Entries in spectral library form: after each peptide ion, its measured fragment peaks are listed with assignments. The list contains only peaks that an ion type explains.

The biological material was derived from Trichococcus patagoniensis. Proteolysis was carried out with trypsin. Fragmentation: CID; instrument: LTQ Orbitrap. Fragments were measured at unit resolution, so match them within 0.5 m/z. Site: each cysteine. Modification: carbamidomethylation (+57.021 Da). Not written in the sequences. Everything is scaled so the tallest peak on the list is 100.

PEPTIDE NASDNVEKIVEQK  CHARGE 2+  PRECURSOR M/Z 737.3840
256.99 ... 6 "y2-H2O"
275.01 ... 16 "y2"
386.04 ... 23 "y3-H2O"
388.12 ... 5 "b4"
502.14 ... 13 "b5"
503.21 ... 30 "y4"
504.28 ... 10 "y4 isotope"
543.66 ... 14 "y9 2+"
584.17 ... 18 "b6-NH3"
598.26 ... 5 "y5-H2O"
599.19 ... 8 "y5-NH3"
616.12 ... 16 "y5"
644.73 ... 54 "y11 2+"
680.47 ... 25 "y12 2+"
728.45 ... 46 "prec-H2O 2+"
729.16 ... 100 "prec-NH3 2+"
744.22 ... 15 "y6"
841.19 ... 6 "b8-NH3"
873.32 ... 37 "y7"
874.38 ... 11 "y7 isotope"
953.32 ... 4 "b9-H2O"
954.26 ... 10 "b9-NH3"
971.24 ... 24 "b9"
1053.36 ... 7 "b10-NH3"
1070.25 ... 51 "b10"
1071.33 ... 15 "b10 isotope"
1086.30 ... 39 "y9"
1182.47 ... 7 "b11-NH3"
1199.41 ... 63 "b11"
1200.56 ... 24 "b11 isotope"
1201.27 ... 11 "y10"
1271.36 ... 5 "y11-NH3"
1288.33 ... 9 "y11"
1289.35 ... 9 "y11 isotope"
1327.33 ... 8 "b12"
1328.28 ... 7 "b12 isotope"
ID confidence: 0.99

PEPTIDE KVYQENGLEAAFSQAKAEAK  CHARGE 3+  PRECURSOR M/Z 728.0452
218.07 ... 9 "y2"
228.00 ... 4 "b2"
525.65 ... 4 "y10 2+"
546.22 ... 4 "y5"
561.39 ... 12 "y11 2+"
566.61 ... 5 "b10 2+"
617.27 ... 12 "y6"
626.27 ... 15 "y12 2+"
648.16 ... 3 "b5"
675.80 ... 8 "b12 2+"
745.34 ... 10 "y7"
762.28 ... 8 "b6"
767.84 ... 12 "y15 2+"
832.27 ... 35 "y8"
896.47 ... 12 "y17 2+"
918.84 ... 26 "b17 2+"
932.38 ... 8 "b8"
978.35 ... 73 "y18 2+"
983.01 ... 100 "b18 2+"
1018.26 ... 12 "b19 2+ or y19-H2O 2+"
1027.64 ... 70 "y19 2+"
1061.34 ... 16 "b9"
1062.31 ... 6 "b9 isotope"
1186.46 ... 4 "b11-NH3"
1203.42 ... 16 "b11"
1204.42 ... 13 "b11 isotope"
1350.64 ... 6 "b12"
1351.52 ... 6 "b12 isotope"
ID confidence: 0.99